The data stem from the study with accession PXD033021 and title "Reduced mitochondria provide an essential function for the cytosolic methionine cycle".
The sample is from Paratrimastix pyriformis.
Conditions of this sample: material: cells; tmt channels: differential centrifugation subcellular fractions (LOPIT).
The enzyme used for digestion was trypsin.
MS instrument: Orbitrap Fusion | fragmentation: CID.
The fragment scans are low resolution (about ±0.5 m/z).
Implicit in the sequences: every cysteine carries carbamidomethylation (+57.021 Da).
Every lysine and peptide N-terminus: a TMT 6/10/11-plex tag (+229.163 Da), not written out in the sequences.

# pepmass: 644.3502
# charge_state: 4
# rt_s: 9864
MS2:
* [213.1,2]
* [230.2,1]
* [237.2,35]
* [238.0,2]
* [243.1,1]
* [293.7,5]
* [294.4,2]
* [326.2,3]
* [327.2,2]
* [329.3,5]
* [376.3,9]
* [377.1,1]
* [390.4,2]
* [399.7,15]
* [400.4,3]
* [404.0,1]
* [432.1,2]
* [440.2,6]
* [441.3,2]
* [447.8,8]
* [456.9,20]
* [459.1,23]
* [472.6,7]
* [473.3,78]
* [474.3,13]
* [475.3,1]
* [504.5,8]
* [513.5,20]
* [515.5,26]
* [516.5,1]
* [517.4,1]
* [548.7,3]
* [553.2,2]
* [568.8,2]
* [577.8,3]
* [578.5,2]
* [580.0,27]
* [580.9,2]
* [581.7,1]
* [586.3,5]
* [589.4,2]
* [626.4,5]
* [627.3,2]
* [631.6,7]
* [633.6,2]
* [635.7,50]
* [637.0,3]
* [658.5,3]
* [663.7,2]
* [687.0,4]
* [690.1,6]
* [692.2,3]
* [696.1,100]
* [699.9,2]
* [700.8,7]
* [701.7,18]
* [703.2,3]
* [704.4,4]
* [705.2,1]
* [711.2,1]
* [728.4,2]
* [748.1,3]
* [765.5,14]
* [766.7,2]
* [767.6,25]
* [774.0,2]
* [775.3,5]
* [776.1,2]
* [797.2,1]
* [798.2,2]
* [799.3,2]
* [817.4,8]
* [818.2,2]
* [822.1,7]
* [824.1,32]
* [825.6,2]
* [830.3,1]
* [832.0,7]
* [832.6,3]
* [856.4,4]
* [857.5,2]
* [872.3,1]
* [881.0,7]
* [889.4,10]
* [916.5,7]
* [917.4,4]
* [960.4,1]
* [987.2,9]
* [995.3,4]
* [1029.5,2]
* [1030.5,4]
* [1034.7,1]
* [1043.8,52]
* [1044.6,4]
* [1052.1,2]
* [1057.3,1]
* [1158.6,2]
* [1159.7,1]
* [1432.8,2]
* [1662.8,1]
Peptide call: VPYDIVLEM[+15.9949]DEINPDLPK (confidence 99%)
PTMs: oxidation on M9; Elemental formula: C111[13C]8H190N22[15N]2O36S; Error: +0.5 ppm; Intensity explained: 48%; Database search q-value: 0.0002
Assigned peaks:
y2(2+)	237.2
y3(2+)	293.7
b1	329.3
y1	376.3
y1+i	377.1
y5(2+)	399.7
y6(2+)	456.9
b6(2+)	459.1
y2	473.3
y2+i	474.3
y7(2+)	513.5
b7(2+)	515.5
y8(2+)	577.8
b8(2+)	580.0
y3	586.3
y9-18(2+)	626.4
y9(2+)	635.7
y10-18(2+)	699.9
b4	704.4
b4+i	705.2
b11(2+)	775.3
b5	817.4
b5+i	818.2
b12(2+)	832.0
b13(2+)	889.4
b6	916.5
b6+i	917.4
b7	1029.5
b8	1158.6
b8+i	1159.7
b12	1662.8